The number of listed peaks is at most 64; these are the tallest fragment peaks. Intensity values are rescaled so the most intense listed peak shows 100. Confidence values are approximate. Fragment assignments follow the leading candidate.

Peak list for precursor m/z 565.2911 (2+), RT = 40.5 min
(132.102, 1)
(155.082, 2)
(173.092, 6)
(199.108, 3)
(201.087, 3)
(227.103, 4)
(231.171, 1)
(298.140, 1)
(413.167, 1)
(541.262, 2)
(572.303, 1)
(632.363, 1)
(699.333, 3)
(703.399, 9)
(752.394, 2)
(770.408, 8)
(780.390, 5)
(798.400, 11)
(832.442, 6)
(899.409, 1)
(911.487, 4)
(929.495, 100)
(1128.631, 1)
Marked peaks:
| m/z | ion |
|---|---|
| 132.102 | y1 |
| 231.171 | y2 |
| 632.363 | y6 |
| 703.399 | y7 |
| 832.442 | y8 |
| 929.495 | y9 |
| 201.087 | b2 |
| 298.140 | b3 |
| 899.409 | b9 |
| 911.487 | y9-H2O |
| 173.092 | a2 |
| 199.108 | int EP-CO |
| 227.103 | int EP |
| 413.167 | int PEAD |
| 541.262 | int PEADK |
Rank 1: AEPEADKGTVL, very high, 99%
Modifications: none
Error: +1.2 ppm
Share of listed intensity explained: 81%
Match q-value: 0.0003
Source protein: Thioredoxin domain-containing protein 5 (TXNDC5, Q8NBS9)
Precursor neutral mass: 1128.568 Da
Residues the ladder does not order: A1-E2, D6-T9

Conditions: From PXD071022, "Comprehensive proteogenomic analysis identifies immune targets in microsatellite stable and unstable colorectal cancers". Sampled organism(s): Homo sapiens. Experimental condition: material: primary tumor tissue (colon); clinical group: colorectal adenocarcinoma; extract: HLA class I peptides (W6/32 immunoprecipitation). Protease: none. Mass spectrometer: Orbitrap Ascend.